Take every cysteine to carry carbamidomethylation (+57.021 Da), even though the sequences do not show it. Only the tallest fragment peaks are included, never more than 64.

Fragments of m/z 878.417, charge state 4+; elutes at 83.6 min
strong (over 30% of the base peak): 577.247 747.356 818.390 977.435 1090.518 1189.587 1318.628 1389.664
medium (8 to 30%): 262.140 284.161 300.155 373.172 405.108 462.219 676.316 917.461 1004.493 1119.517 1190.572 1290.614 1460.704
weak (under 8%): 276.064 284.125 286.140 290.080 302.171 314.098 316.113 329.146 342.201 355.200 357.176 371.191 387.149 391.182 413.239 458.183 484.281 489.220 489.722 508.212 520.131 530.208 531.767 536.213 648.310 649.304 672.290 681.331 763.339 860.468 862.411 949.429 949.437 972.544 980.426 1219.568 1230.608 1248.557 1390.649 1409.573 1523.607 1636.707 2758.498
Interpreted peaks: 262.140 y2, 276.064 int(DC), 284.125 int(DPA), 284.161 int(IST-H2O), 286.140 int(AVD), 290.080 int(CE), 300.155 int(VEA), 302.171 int(IST), 316.113 int(DAE), 329.146 int(NDV), 342.201 int(IVE), 357.176 int(AAVD), 371.191 int(VEAA), 373.172 y3-H2O, 391.182 y3, 405.108 int(DCE), 413.239 int(IVEA), 462.219 y4, 489.220 b9++, 508.212 a5, 520.131 int(DCED), 536.213 b5, 577.247 y5, 648.310 int(PAHIND), 676.316 y6, 747.356 y7, 763.339 b7, 818.390 y8, 917.461 y9, 949.437 a9, 977.435 b9, 1004.493 y10, 1090.518 b10, 1119.517 y11, 1189.587 b11, 1248.557 y12, 1318.628 b12, 1389.664 b13, 1460.704 b14, 1523.607 y14, 1636.707 y15
Hits: {"DDPAHINDVIVEAAISTILDCEDSVAAVDAEDK": "99%"}
Modified residues: only the fixed ones
Molecular formula: C147H236N38O59S
Calculated monoisotopic mass: 3509.6356 Da
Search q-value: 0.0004
Observed mass: 3509.639 Da
Residues the ladder does not order: D1-H5, I6-N7, D8-V9, I15-I18, D20-C21, D32-K33

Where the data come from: Sample conditions: organism: Bacillus sp. Protease: trypsin.